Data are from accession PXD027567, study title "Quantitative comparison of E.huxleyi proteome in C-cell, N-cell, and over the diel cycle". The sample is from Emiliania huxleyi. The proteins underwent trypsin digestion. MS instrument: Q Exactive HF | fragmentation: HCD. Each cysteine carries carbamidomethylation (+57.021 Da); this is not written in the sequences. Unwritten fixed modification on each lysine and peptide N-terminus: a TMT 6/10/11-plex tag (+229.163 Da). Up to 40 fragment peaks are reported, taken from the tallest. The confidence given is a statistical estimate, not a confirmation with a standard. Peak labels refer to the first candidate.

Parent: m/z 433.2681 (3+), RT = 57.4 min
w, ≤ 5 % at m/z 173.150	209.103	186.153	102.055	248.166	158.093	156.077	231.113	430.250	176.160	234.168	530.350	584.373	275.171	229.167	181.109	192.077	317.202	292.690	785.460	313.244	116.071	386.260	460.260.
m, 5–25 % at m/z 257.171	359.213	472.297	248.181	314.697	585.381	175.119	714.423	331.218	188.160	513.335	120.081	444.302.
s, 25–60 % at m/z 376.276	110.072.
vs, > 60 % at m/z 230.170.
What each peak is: 230.170: intact tag | 376.276: y1 | 110.072: immonium H | 257.171: y2^2 | 359.213: b1 | 472.297: b2 | 585.381: b3 | 714.423: b4 | 331.218: a1 | 513.335: y2 | 444.302: a2 | 209.103: internal-AH | 102.055: immonium E | 584.373: y3 | 181.109: internal-AH-CO | 292.690: y3^2 | 785.460: b5
Candidate peptides:
1. EILEAHK, 99%
Modifications: only the fixed ones
Chemical formula: C53[13C]8H102N12[15N]2O16
Theoretical neutral mass: 1296.7807 Da
Error: +1.3 ppm
Explained intensity: 73%
Bond coverage: 6 of 6
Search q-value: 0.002
Taxon: Emiliania huxleyi
Neutral mass: 1296.782 Da
Order not fixed by the main ion series: none